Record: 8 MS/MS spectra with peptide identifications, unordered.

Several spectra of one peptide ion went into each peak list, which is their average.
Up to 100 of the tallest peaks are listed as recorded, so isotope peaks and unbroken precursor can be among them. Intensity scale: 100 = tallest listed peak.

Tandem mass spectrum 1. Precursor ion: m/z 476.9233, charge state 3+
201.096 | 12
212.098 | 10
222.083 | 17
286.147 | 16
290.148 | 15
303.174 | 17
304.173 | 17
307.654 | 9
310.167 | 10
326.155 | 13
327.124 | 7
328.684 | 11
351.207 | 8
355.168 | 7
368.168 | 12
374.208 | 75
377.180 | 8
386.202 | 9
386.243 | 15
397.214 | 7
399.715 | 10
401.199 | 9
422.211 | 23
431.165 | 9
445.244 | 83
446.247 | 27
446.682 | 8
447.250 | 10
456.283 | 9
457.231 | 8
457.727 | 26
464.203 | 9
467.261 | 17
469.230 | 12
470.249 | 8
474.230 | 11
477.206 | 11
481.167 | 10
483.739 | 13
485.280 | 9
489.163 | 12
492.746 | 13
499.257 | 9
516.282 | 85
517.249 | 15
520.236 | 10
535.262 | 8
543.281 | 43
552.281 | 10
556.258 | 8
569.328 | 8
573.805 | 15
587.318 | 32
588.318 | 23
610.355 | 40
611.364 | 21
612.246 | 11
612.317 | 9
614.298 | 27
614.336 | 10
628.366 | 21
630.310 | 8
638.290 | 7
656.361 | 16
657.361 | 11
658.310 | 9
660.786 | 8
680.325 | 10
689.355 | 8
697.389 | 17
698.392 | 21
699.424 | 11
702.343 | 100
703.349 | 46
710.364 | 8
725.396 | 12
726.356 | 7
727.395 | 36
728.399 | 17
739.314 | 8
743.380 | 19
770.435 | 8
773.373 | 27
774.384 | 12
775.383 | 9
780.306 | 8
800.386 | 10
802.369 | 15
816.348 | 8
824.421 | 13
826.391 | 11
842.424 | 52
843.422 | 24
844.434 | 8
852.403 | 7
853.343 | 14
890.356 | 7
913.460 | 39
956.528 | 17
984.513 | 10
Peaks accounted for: 286.15 is y3-NH3, 303.17 is y3, 328.68 is b5²⁺, 374.21 is y4, 386.24 is a3, 397.21 is b3-NH3, 445.24 is y5, 446.25 is y5+i, 447.25 is y5+2i, 457.23 is b8²⁺, 483.74 is b9-H2O²⁺, 492.75 is b9²⁺, 499.26 is y6-NH3, 516.28 is y6, 543.28 is b4, 587.32 is y7, 588.32 is y7+i, 628.37 is a5, 656.36 is b5, 657.36 is b5+i, 702.34 is y8, 703.35 is y8+i, 710.36 is b6-NH3, 727.40 is b6, 728.40 is b6+i, 773.37 is y9, 774.38 is y9+i, 775.38 is y9+2i, 824.42 is b7-H2O, 842.42 is b7, 843.42 is b7+i, 844.43 is b7+2i, 913.46 is b8
Plausible peptides:
- RKEELADAAAAAGR [near certain]
Mods: none; Matched intensity: 54%; Stretches of unproven order: R1-E4, A12-R14

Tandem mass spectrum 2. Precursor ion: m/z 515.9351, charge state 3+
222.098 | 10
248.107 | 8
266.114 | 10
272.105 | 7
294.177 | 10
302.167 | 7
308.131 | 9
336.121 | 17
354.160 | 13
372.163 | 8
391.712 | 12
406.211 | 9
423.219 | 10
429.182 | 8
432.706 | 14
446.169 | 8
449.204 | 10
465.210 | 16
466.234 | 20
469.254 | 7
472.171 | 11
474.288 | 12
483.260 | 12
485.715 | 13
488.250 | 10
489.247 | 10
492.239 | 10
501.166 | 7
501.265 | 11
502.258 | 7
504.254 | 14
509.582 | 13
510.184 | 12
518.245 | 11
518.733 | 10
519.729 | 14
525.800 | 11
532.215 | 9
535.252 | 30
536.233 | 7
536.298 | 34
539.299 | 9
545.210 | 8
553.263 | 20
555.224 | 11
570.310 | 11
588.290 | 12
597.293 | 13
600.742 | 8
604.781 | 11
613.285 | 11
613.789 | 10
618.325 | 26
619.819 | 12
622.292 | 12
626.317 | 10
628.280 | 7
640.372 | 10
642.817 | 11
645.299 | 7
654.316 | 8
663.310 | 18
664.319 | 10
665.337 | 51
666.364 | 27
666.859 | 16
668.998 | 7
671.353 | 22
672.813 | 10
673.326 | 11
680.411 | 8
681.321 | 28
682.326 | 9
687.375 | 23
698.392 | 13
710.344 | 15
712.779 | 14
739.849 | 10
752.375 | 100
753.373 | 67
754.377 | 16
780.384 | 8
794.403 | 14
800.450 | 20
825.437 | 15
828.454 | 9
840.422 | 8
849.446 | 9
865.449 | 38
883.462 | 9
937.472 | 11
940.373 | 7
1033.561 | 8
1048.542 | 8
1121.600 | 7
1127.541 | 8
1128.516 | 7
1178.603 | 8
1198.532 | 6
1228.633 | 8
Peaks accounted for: 248.11 is b2-H2O, 294.18 is y2, 336.12 is b3-NH3, 423.22 is y3, 432.71 is b8-NH3²⁺, 449.20 is b4-NH3, 466.23 is b4, 488.25 is y8-H2O²⁺, 535.25 is b5-H2O, 536.23 is b5-NH3, 536.30 is y4, 553.26 is b5, 663.31 is b6-H2O, 664.32 is b6-H2O+i, 665.34 is y5, 681.32 is b6, 682.33 is b6+i, 752.38 is y6, 753.37 is y6+i, 754.38 is y6+2i, 794.40 is b7, 865.45 is y7
Plausible peptides:
- QHSLSQLSELEFK [near certain]
Mods: none; Matched intensity: 39%; Stretches of unproven order: Q1-L4, F12-K13

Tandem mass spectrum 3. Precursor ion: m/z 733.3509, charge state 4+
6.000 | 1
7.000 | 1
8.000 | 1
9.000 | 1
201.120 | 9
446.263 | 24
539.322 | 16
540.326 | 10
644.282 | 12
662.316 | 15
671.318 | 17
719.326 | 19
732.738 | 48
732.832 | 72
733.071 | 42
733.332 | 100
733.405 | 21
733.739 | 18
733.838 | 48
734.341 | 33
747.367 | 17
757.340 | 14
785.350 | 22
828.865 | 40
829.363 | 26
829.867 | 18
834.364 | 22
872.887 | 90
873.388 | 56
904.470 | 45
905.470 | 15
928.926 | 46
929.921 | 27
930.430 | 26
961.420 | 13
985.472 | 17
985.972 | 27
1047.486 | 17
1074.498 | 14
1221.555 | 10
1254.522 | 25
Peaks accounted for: 201.12 is b2, 446.26 is y4, 719.33 is b8, 733.33 is precursor⁴⁺, 747.37 is y6, 785.35 is y14²⁺, 828.87 is y15²⁺, 829.36 is y15²⁺+i, 829.87 is y15²⁺+2i, 928.93 is y17²⁺, 961.42 is b10, 985.47 is y18²⁺, 985.97 is y18²⁺+i, 1047.49 is y8, 1074.50 is b11
Plausible peptides:
- SLAFADGGNQLLSSGGDGHVYHWDLGTR [very likely]
Mods: none; Matched intensity: 37%; Stretches of unproven order: S1-L2, A3-G8, N9-Q10, L12-S13, G15-V20, Y21-H22, W23-D24, L25-R28

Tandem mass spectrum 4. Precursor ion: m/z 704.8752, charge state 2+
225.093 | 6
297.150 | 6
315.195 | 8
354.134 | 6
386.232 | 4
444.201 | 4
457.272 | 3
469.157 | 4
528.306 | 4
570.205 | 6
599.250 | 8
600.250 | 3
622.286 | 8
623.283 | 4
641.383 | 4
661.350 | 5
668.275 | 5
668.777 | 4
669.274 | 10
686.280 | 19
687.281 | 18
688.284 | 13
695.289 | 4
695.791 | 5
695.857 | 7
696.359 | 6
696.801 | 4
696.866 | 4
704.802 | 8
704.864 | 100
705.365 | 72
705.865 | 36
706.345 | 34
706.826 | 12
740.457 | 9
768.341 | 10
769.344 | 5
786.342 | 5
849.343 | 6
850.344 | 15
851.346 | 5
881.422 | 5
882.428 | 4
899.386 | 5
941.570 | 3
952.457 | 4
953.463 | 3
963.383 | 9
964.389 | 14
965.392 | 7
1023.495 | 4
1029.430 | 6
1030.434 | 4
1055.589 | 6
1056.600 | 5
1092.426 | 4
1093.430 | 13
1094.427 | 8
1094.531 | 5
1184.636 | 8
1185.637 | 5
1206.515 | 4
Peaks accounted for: 225.09 is b2, 315.20 is y3, 354.13 is b3, 386.23 is y4, 457.27 is y5, 469.16 is b4, 528.31 is y6, 570.21 is b5, 641.38 is y7, 661.35 is y13²⁺, 669.27 is b6, 695.86 is precursor-H2O²⁺, 696.36 is precursor-H2O²⁺+i, 696.87 is precursor-H2O²⁺+2i, 704.86 is precursor²⁺, 705.37 is precursor²⁺+i, 705.87 is precursor²⁺+2i, 740.46 is y8, 768.34 is b7, 769.34 is b7+i, 881.42 is b8, 882.43 is b8+i, 952.46 is b9, 953.46 is b9+i, 1023.50 is b10, 1055.59 is y11, 1056.60 is y11+i, 1094.53 is b11, 1184.64 is y12, 1185.64 is y12+i
Plausible peptides:
- SHEDTVVIAAAPAK [near certain]
Mods: none; Matched intensity: 57%; Stretches of unproven order: P12-K14

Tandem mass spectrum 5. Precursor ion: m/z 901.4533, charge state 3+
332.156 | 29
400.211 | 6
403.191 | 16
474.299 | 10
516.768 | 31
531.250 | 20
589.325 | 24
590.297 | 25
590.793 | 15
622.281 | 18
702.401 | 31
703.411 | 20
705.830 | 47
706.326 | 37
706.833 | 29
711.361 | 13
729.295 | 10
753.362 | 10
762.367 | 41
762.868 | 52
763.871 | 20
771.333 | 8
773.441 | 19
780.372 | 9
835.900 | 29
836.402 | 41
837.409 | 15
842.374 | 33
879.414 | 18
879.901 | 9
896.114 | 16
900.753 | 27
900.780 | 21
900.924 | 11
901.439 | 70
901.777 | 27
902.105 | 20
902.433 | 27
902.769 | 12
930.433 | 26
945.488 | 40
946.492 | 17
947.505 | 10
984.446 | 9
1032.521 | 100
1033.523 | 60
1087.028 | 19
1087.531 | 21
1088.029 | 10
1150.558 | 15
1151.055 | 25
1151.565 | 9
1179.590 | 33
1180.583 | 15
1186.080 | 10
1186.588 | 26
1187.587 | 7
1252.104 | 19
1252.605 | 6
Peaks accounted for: 332.16 is b3, 403.19 is b4, 474.30 is y4, 516.77 is y10²⁺, 531.25 is b6, 589.33 is y5, 590.30 is y11²⁺, 590.79 is y11²⁺+i, 702.40 is y6, 703.41 is y6+i, 705.83 is b14²⁺, 706.33 is b14²⁺+i, 706.83 is b14²⁺+2i, 711.36 is y13²⁺, 753.36 is b15-H2O²⁺, 762.37 is b15²⁺, 762.87 is b15²⁺+i, 773.44 is y7, 835.90 is b16²⁺, 836.40 is b16²⁺+i, 879.41 is b17²⁺, 879.90 is b17²⁺+i, 901.44 is precursor³⁺, 901.78 is precursor³⁺+i, 902.11 is precursor³⁺+2i, 902.43 is precursor³⁺+3i, 945.49 is y9, 946.49 is y9+i, 947.51 is y9+2i, 1032.52 is y10, 1033.52 is y10+i, 1150.56 is y22²⁺, 1151.06 is y22²⁺+i, 1151.57 is y22²⁺+2i, 1179.59 is y11, 1180.58 is y11+i, 1186.08 is y23²⁺, 1186.59 is y23²⁺+i
Plausible peptides:
- SLMAGAGLLHSDQELFSN(deam)GALDSLVR [very likely]
Mods: deamidation on N18; Matched intensity: 77%; Stretches of unproven order: S1-M3, G5-A6, G7-Q13, N18-G19, S23-R26

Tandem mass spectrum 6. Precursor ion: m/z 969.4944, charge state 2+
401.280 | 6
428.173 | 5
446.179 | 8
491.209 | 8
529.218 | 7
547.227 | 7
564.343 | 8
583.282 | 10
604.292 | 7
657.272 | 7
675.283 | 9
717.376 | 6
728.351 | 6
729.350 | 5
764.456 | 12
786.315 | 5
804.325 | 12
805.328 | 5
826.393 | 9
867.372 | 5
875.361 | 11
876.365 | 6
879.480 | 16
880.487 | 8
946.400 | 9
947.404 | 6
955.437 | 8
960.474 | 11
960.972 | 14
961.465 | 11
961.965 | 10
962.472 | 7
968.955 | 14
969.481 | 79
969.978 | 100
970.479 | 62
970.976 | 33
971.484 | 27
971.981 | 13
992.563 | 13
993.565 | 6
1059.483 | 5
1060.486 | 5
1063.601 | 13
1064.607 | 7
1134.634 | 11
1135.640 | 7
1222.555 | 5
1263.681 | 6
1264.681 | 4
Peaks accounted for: 401.28 is y3, 428.17 is b5-H2O, 446.18 is b5, 529.22 is b6-H2O, 547.23 is b6, 564.34 is y4, 657.27 is b7-H2O, 675.28 is b7, 764.46 is y6, 786.32 is b8-H2O, 804.33 is b8, 805.33 is b8+i, 875.36 is b9, 876.37 is b9+i, 879.48 is y7, 880.49 is y7+i, 946.40 is b10, 947.40 is b10+i, 960.47 is precursor-H2O²⁺, 960.97 is precursor-NH3²⁺, 961.47 is precursor-NH3²⁺+i, 961.97 is precursor-NH3²⁺+2i, 962.47 is precursor-NH3²⁺+3i, 969.48 is precursor²⁺, 969.98 is precursor²⁺+i, 970.48 is precursor²⁺+2i, 970.98 is precursor²⁺+3i, 992.56 is y8, 993.57 is y8+i, 1059.48 is b11, 1060.49 is b11+i, 1063.60 is y9, 1064.61 is y9+i, 1134.63 is y10, 1135.64 is y10+i, 1263.68 is y11, 1264.68 is y11+i
Plausible peptides:
- TGSEATQEAALDSLYLLR [near certain]
Mods: none; Matched intensity: 82%; Stretches of unproven order: T1-A5, S13-L14, L16-R18

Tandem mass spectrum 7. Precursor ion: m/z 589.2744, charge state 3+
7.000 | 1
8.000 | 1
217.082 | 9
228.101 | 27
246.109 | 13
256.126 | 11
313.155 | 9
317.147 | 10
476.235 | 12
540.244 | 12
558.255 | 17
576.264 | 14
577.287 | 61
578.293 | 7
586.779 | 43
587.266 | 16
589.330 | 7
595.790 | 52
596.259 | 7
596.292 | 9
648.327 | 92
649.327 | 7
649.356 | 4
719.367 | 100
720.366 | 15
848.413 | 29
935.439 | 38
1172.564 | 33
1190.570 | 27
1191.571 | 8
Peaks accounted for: 217.08 is internal SE, 228.10 is b3-H2O, 246.11 is b3, 256.13 is internal PGT, 317.15 is b4, 476.24 is y4, 558.26 is b7-H2O, 576.26 is b7, 577.29 is y5, 578.29 is y5+i, 586.78 is y12-H2O²⁺, 587.27 is y12-NH3²⁺, 595.79 is y12²⁺, 596.29 is y12²⁺+i, 648.33 is y6, 649.33 is y6+i, 719.37 is y7, 720.37 is y7+i, 848.41 is y8, 935.44 is y9, 1172.56 is y12-H2O, 1190.57 is y12, 1191.57 is y12+i
Plausible peptides:
- SSAASTAPGTSEAATEAEK [near certain]
Mods: none; Matched intensity: 94%; Stretches of unproven order: S1-A3, S5-A7, P8-T10, E16-K19

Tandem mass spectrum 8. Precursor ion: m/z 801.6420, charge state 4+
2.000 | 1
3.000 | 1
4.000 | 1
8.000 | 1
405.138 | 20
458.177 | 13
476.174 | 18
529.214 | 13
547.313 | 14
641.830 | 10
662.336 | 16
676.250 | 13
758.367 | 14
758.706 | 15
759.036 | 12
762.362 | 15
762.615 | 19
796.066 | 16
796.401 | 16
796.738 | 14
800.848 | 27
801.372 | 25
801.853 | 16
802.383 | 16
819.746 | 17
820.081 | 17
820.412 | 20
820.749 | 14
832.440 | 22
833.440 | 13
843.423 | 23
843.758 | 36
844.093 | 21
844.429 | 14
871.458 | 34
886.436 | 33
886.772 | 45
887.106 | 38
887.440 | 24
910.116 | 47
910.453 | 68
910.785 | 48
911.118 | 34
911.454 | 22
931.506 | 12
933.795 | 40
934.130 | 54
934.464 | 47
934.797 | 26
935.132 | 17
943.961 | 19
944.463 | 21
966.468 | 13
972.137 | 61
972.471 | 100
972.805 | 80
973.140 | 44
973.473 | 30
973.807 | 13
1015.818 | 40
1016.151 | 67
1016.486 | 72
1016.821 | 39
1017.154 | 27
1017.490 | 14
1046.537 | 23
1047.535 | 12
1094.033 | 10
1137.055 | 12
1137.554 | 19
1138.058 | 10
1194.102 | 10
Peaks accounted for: 405.14 is b4, 476.17 is b5, 547.31 is y5, 641.83 is y12²⁺, 662.34 is y6, 676.25 is b7, 796.07 is y22³⁺, 796.40 is y22³⁺+i, 796.74 is y22³⁺+2i, 819.75 is y23³⁺, 820.08 is y23³⁺+i, 820.41 is y23³⁺+2i, 820.75 is y23³⁺+3i, 832.44 is y8, 833.44 is y8+i, 843.42 is y24³⁺, 843.76 is y24³⁺+i, 844.09 is y24³⁺+2i, 844.43 is y24³⁺+3i, 910.12 is y26³⁺, 910.45 is y26³⁺+i, 910.79 is y26³⁺+2i, 911.12 is y26³⁺+3i, 931.51 is y9, 933.80 is y27³⁺, 934.13 is y27³⁺+i, 934.46 is y27³⁺+2i, 934.80 is y27³⁺+3i, 943.96 is y17²⁺, 944.46 is y17²⁺+i, 972.14 is y28³⁺, 972.47 is y28³⁺+i, 972.81 is y28³⁺+2i, 973.14 is y28³⁺+3i, 1015.82 is y29³⁺, 1016.15 is y29³⁺+i, 1016.49 is y29³⁺+2i, 1016.82 is y29³⁺+3i, 1046.54 is y10, 1047.54 is y10+i, 1137.06 is y21²⁺, 1137.55 is y21²⁺+i, 1138.06 is y21²⁺+2i
Plausible peptides:
- SAMDAAEAALSGNKPFC(cam)VTHVDVGLDTTAVR [very likely]
Mods: carbamidomethylation on C17; Matched intensity: 72%; Stretches of unproven order: S1-A2, A6-E7, S11-K14, P15-T19, H20-V21, G24-L25, T27-R31

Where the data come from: Sampled organism(s): Zea mays. Fragmentation | CID.